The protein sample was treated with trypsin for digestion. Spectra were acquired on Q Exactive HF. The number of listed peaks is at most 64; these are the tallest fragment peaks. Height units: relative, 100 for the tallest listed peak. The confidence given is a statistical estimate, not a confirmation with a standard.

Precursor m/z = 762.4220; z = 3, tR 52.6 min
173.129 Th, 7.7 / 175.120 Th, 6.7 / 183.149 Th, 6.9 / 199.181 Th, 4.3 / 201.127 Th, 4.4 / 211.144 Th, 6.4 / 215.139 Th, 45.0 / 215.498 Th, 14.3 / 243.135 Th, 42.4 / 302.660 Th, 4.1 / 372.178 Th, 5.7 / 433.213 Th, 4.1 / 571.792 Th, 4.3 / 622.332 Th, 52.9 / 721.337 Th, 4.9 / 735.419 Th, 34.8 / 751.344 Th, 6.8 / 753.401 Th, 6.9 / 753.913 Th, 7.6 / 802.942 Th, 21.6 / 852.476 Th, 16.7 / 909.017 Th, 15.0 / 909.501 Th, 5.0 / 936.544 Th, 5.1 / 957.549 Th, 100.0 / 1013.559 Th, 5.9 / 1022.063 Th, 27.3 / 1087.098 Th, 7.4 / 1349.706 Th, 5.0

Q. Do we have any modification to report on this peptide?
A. No, none to report.

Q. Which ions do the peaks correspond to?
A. [(175.120, "y1"), (622.332, "y6"), (735.419, "y7"), (1349.706, "y13"), (753.401, "y14²⁺"), (802.942, "y15²⁺"), (852.476, "y16²⁺"), (909.017, "y17²⁺"), (957.549, "y18²⁺"), (1022.063, "y19²⁺"), (243.135, "b2"), (372.178, "b3"), (936.544, "b8"), (302.660, "y6-H2O²⁺"), (1013.559, "y19-NH3²⁺"), (215.139, "a2"), (183.149, "internal PL-CO"), (211.144, "internal PL")]

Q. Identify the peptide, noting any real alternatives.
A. LEEPLVVRPTSETVIGTAFAR
Confidence in the match: 0.99
Other contenders: none

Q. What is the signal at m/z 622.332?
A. That peak, m/z 622.332, is y6: the last 6 residues (GTAFAR), charge 1+.

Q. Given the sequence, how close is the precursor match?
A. theoretical_mz=762.4215; error=+0.6 ppm.

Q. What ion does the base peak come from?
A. The m/z 957.549 peak is y18²⁺, meaning the last 18 residues (PLVVRPTSETVIGTAFAR), charge 2+.

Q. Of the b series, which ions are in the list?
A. b2, b3 and b8.